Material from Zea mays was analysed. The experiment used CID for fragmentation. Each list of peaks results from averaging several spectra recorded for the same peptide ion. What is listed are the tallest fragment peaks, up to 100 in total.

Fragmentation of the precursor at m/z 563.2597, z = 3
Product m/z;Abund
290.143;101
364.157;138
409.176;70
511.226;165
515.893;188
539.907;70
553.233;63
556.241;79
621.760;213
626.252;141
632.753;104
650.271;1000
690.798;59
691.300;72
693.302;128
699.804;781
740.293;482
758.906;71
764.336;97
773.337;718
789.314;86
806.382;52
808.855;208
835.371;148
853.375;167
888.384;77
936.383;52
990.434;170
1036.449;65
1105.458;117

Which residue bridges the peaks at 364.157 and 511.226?
A residue mass of 147.068, that of phenylalanine (F), matches the observed gap of 147.069.

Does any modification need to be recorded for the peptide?
Yes, the peptide is modified: carbamidomethylation on C13.

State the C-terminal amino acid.
Lysine, symbol K.

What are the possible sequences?
AAFVGHDHINDFC(+57.02)GK
How sure: confident
Competing matches: n/a

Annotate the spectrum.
[(290.14, "b_3"), (364.16, "y_3"), (409.18, "int VGHD"), (511.23, "y_4"), (515.89, "y_13(3+)"), (553.23, "y_9(2+)"), (621.76, "y_10(2+)"), (626.25, "y_5"), (650.27, "y_11(2+)"), (690.80, "y_12-H2O(2+)"), (691.30, "y_12-H2O(2+) M+1"), (699.80, "y_12(2+)"), (740.29, "y_6"), (764.34, "y_13-H2O(2+)"), (773.34, "y_13(2+)"), (808.86, "y_14(2+)"), (835.37, "b_8"), (853.38, "y_7"), (990.43, "y_8"), (1105.46, "y_9")]